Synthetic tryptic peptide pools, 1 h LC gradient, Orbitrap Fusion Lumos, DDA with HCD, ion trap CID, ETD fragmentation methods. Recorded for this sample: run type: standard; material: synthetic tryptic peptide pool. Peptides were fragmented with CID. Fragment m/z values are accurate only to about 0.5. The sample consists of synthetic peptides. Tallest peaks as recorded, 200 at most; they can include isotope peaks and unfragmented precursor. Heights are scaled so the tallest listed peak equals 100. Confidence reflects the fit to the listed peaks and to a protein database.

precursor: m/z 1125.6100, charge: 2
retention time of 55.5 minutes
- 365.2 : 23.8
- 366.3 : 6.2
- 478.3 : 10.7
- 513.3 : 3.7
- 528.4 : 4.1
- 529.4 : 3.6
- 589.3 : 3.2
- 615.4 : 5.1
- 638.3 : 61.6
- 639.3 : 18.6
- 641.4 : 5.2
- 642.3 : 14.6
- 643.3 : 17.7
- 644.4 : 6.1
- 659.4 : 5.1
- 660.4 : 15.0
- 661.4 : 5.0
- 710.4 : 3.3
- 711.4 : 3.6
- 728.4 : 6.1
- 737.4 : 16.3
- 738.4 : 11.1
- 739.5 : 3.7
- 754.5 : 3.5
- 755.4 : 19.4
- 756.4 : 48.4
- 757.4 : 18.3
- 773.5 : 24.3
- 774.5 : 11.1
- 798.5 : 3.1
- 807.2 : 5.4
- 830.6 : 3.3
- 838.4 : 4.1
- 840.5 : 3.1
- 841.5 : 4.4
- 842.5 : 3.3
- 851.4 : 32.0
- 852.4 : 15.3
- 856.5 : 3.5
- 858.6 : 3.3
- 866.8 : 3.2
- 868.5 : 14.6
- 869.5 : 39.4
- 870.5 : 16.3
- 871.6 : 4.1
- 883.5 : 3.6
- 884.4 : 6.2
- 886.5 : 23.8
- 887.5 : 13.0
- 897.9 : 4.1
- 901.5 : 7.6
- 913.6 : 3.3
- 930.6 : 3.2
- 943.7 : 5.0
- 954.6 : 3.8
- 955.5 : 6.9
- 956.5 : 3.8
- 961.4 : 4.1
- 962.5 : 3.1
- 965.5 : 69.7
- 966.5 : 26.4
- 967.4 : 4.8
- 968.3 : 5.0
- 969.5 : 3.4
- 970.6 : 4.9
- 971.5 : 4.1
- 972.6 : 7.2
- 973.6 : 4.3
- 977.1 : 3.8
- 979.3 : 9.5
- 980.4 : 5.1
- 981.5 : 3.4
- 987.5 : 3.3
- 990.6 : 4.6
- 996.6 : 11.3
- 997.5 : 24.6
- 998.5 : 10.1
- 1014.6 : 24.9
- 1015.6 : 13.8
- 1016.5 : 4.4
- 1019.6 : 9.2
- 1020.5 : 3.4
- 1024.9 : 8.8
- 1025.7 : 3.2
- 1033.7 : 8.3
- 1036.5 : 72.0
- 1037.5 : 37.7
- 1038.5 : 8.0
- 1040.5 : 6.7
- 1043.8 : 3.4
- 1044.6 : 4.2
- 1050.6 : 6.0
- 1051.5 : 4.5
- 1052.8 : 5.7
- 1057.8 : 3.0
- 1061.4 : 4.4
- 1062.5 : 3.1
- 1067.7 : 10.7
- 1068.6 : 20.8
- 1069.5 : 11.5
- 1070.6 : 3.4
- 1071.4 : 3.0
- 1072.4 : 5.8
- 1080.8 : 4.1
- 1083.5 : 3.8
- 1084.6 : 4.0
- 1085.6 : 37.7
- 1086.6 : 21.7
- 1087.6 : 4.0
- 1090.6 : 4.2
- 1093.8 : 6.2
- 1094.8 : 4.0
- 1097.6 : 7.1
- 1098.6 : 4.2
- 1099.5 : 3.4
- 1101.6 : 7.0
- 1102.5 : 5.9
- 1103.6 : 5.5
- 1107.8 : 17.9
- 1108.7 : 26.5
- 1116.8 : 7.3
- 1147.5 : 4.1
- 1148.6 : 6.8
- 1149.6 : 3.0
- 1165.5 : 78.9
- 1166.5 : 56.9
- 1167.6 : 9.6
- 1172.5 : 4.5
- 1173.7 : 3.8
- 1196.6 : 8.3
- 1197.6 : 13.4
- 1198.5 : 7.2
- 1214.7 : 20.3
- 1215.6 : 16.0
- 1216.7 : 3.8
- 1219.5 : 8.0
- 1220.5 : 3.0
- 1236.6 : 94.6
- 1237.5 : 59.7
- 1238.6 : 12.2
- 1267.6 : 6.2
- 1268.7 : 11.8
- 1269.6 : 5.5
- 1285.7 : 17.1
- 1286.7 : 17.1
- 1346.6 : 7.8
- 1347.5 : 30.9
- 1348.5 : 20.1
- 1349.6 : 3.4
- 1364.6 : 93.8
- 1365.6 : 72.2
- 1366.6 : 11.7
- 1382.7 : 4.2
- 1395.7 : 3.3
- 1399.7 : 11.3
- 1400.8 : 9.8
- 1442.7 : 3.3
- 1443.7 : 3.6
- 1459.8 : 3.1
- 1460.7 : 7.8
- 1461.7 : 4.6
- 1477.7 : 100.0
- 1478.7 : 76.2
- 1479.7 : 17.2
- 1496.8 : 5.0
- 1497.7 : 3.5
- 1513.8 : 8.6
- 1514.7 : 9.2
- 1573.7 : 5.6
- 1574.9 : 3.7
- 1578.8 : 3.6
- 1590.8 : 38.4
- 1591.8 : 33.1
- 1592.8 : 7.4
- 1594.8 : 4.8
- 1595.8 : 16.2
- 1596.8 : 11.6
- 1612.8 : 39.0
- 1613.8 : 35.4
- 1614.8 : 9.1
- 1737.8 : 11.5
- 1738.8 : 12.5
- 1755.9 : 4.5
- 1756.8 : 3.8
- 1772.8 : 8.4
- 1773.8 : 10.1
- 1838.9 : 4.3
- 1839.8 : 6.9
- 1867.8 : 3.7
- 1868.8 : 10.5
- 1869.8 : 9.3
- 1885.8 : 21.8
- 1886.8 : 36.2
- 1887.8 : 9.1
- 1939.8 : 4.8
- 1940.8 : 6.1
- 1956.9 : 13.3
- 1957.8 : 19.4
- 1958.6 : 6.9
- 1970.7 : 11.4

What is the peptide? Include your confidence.
- LALNTFIIQAEANNVC[+57.0215]IAFK | 90%

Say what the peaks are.
y3 365.2
y4 478.3
y5 638.3
y6 737.4
y7 851.4
y8 965.5
y9 1036.5
y10 1165.5
y11 1236.6
y12 1364.6
y13 1477.7
y14 1590.8
y15 1737.8
y16 1838.9
y18^2 1033.7
b5 513.3
b6 660.4
b7 773.5
b8 886.5
b9 1014.6
b10 1085.6
b11 1214.7
b12 1285.7
b13 1399.7
b14 1513.8
b15 1612.8
b16 1772.8
b17 1885.8
b18 1956.9
y10-18 1147.5
y11-17 1219.5
y12-18 1346.6
y12-17 1347.5
y13-18 1459.8
y14-17 1573.7
b6-18 642.3
b6-17 643.3
b7-18 755.4
b7-17 756.4
b8-18 868.5
b9-18 996.6
b9-17 997.5
b10-18 1067.7
b10-17 1068.6
b11-18 1196.6
b11-17 1197.6
b12-18 1267.6
b12-17 1268.7
b13-17 1382.7
b14-17 1496.8
b15-18 1594.8
b15-17 1595.8
b16-17 1755.9
b17-17 1868.8
a8 858.6
b8-17 or y15^2 869.5
y3 13C 366.3
y5 13C 639.3
b6-17 13C 644.4
b6 13C 661.4
b7-17 13C 757.4
b7 13C 774.5
y7 13C 852.4
b8 13C 887.5
y8 13C 966.5
b9-17 13C 998.5
b9 13C 1015.6
y9 13C 1037.5
b10-17 13C 1069.5
b10 13C 1086.6
y10 13C 1166.5
b11-17 13C 1198.5
b11 13C 1215.6
y11-17 13C 1220.5
y11 13C 1237.5
b12-17 13C 1269.6
b12 13C 1286.7
y12-17 13C 1348.5
y12 13C 1365.6
b13 13C 1400.8
y13 13C 1478.7
b14-17 13C 1497.7
b14 13C 1514.7
y14-17 13C 1574.9
y14 13C 1591.8
b15-17 13C 1596.8
b15 13C 1613.8
y15 13C 1738.8
b16-17 13C 1756.8
b16 13C 1773.8
b17-17 13C 1869.8
b18 13C 1957.8

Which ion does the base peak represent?
The signal at m/z 1477.7 corresponds to y13, namely the last 13 residues (IQAEANNVCIAFK), charge 1+.